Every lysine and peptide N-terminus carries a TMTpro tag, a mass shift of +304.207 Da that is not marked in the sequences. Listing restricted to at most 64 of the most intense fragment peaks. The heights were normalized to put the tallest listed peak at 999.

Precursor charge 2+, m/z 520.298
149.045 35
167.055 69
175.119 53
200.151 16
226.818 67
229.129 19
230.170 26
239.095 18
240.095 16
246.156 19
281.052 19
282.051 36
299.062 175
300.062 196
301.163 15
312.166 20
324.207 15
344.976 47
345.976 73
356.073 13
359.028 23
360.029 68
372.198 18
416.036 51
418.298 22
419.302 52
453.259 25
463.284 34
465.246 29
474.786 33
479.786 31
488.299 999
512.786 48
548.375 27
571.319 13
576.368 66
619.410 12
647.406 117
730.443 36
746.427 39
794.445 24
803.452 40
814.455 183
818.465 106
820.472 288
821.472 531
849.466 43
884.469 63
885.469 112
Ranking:
#1 GTLAM(ox)AR - 60%
#2 GTIAM(ox)AR - 30%
Leucine and isoleucine cannot be told apart here.
Measured neutral mass: 1038.581 Da
Fragment matches under the best match:
  488.30 prec-CH4SO 2+
  647.41 b4
  576.37 b3
  175.12 y1
  730.44 b5-CH4SO
  463.28 b2
  548.38 a3
  794.45 b5
  229.13 y2-NH3
  246.16 y2
  619.41 a4

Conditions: Digestion enzyme: trypsin. Acquired on Orbitrap Fusion Lumos.